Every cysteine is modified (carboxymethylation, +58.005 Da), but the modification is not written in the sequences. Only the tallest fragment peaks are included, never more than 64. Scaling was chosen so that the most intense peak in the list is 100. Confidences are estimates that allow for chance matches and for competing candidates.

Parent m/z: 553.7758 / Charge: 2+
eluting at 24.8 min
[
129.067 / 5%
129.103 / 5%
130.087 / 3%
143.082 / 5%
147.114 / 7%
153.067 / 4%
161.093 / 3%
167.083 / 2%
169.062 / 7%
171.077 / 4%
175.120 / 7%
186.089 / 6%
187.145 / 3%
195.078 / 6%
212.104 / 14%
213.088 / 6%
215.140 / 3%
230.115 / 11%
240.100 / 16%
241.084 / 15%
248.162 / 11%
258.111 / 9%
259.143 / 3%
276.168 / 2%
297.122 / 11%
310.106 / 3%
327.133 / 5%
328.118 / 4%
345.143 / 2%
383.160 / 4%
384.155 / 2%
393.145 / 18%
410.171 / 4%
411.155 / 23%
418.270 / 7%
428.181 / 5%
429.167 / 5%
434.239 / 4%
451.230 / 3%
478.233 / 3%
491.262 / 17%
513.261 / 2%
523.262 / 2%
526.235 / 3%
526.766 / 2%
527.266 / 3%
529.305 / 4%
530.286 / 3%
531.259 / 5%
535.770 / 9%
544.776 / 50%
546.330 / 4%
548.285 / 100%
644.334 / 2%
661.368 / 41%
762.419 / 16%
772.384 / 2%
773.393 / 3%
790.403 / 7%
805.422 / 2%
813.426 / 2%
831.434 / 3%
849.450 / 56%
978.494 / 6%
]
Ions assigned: y1 (175.120) | y2 (276.168) | y4 (434.239) | y5 (491.262) | y6 (548.285) | y7 (661.368) | y8 (762.419) | y9 (849.450) | y10 (978.494) | b2 (258.111) | b3 (345.143) | y2-NH3 (259.143) | y6-NH3 (531.259) | y9-H2O (831.434) | b2-H2O (240.100) | b2-NH3 (241.084) | b3-H2O (327.133) | b3-NH3 (328.118) | b4-H2O (428.181) | b4-NH3 (429.167) | a2 (230.115) | prec-H2O²⁺ (544.776) | int(TL-CO) (187.145) | int(TL) (215.140)
Top hit: QESTLGGGTTR
ID confidence: 99%
Other possibilities: nothing close
Modified residues: none
Chemical formula: C43H75N15O19
Precursor error: +0.6 ppm
Explained intensity: 64%
Cleavages seen: 9 of 10
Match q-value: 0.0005
Neutral mass: 1105.537 Da

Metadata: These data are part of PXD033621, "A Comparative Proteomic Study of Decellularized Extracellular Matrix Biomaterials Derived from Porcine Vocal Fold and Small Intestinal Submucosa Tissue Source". In terms of species, the sample is from Sus scrofa. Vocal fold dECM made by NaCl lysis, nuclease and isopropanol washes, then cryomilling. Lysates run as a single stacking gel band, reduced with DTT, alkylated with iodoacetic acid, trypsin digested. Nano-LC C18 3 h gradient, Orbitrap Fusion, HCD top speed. Conditions of this sample: material: small intestinal submucosa; treatment: decellularized (commercial). Digestion was done with trypsin. The instrument was Orbitrap Fusion.